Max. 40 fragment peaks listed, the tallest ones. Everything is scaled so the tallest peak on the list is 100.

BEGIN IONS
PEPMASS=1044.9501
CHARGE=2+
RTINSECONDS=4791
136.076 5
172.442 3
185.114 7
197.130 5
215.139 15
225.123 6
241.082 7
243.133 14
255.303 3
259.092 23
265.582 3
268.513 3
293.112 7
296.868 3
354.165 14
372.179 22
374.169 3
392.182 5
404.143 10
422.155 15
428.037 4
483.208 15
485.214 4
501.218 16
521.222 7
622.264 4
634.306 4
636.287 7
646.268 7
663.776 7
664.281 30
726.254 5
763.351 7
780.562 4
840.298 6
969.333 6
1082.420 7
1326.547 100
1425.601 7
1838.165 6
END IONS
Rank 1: ELEEYVPFLENC(+57.02)DC(+57.02)SGK
Match confidence: 99%
Backbone bonds with an ion: 9 of 16; From protein: Male fertility factor kl5 (kl-5, Q5LJN5); Protein positions: 1730-1746; Neutral mass: 2087.886 Da; Order not fixed by the main ion series: E1-L2, P7-F8, C12-K17
Annotated peaks:
* 726.254 = y6+
* 840.298 = y7+
* 969.333 = y8+
* 1082.420 = y9+
* 1326.547 = y11+
* 663.776 = y11++
* 1425.601 = y12+
* 243.133 = b2+
* 372.179 = b3+
* 501.218 = b4+
* 664.281 = b5+
* 763.351 = b6+
* 225.123 = b2-H2O+
* 354.165 = b3-H2O+
* 483.208 = b4-H2O+
* 646.268 = b5-H2O+
* 215.139 = a2+
* 636.287 = a5+
* 197.130 = int. VP
* 241.082 = int. EE-H2O
* 259.092 = int. EE
* 293.112 = int. EY
* 374.169 = int. EYV-H2O
* 392.182 = int. EYV
* 404.143 = int. EEY-H2O
* 422.155 = int. EEY
* 521.222 = int. EEYV
* 136.076 = Imm-Y

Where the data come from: The sample derives from Drosophila melanogaster. Conditions of this sample: strain: w1118; material: sperm from seminal vesicles; time: 7 days old; medium: cornmeal medium. Digestion of the proteins employed trypsin. The data come from Q Exactive.